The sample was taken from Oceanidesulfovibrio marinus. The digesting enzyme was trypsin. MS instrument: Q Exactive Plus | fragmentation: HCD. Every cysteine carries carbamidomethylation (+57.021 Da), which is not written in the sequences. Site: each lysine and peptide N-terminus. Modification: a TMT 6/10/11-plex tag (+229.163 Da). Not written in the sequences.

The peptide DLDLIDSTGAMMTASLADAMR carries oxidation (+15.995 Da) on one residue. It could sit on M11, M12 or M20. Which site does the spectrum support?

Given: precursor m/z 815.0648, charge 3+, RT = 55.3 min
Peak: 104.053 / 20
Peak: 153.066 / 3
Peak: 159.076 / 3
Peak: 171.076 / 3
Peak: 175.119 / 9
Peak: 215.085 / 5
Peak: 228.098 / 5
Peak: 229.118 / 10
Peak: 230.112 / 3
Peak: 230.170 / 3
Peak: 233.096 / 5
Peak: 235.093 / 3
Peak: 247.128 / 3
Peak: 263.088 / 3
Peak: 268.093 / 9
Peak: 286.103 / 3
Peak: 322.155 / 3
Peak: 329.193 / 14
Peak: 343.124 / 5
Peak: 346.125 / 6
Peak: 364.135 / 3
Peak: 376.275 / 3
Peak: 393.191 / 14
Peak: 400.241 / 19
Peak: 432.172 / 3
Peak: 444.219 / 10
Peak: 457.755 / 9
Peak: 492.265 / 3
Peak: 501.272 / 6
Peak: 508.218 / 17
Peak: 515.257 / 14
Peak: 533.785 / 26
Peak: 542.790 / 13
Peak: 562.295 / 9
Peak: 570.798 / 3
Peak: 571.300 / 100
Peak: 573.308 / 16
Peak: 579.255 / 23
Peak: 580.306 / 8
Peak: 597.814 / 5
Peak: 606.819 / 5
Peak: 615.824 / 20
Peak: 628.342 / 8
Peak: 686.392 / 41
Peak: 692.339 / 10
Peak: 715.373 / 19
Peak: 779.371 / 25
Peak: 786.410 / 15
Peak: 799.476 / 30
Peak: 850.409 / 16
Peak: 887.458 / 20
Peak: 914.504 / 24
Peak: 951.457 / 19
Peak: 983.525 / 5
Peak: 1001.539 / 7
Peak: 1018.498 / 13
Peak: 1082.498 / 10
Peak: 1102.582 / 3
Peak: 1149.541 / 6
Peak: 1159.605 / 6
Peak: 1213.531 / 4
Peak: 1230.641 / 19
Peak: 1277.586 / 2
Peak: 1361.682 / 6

Ion evidence (y5 at 579.255, y7 at 779.371 and y9 at 951.457) fits M20, not M12. Ion evidence (y5 at 579.255, y7 at 779.371 and y9 at 951.457) fits M20, not M11. The peptide is DLDLIDSTGAMMTASLADAM[Oxidation]R, with the modification on M20.

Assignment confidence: 99%
Fragment ions:
immonium M 104.053
y2-17^2 153.066
internal TG 159.076
y1 175.119
internal MT-18 215.085
internal LD 229.118
internal TGA 230.112
cleaved tag 230.170
internal MT 233.096
internal MM-28 235.093
internal MM 263.088
y2 322.155
y3-64 329.193
internal MMT-18 346.125
internal MMT 364.135
y3 393.191
y4-64 444.219
y4 508.218
y5-64 515.257
b3 573.308
y5 579.255
y6-64 628.342
b4 686.392
y6 692.339
y7-64 715.373
y7 779.371
y8-64 786.410
b5 799.476
y8 850.409
y9-64 887.458
b6 914.504
y9 951.457
b7-18 983.525
b7 1001.539
y10-64 1018.498
y10 1082.498
b8 1102.582
y11-64 1149.541
b9 1159.605
y11 1213.531
b10 1230.641
b11 1361.682